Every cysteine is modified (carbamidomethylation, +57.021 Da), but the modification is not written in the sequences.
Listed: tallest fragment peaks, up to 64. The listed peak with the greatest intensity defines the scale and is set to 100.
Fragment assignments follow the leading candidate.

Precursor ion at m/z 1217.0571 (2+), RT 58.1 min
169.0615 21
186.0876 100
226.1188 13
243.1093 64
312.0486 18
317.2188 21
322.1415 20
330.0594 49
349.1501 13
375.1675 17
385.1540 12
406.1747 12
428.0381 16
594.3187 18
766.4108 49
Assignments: y3 +AVK at 317.2188 | y7 at 766.4108 | b2 +NA at 186.0876 | b3 +G at 243.1093 | b4 +Y at 406.1747 | b2-NH3 at 169.0615 | internal GYT at 322.1415 | internal ANY at 349.1501
Peptide call: NAGYTVDGGMAEECIVTANYAVK
How sure: 90%
Modified residues: only the fixed ones
Monoisotopic mass: 2432.0988 Da
Mass error: +0.3 ppm

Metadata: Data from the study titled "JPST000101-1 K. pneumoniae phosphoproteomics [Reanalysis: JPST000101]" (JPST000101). Sample: Klebsiella pneumoniae. Phosphoproteomics of bacteria using a phosphopeptide enrichment protocol designed to identify over 1000 phosphopeptides from a single bacterial sample, used to define serine/threonine phosphorylation motifs. Sample details: extract: phosphopeptide enrichment. Proteins were digested with trypsin. Analysis was carried out on TripleTOF 5600.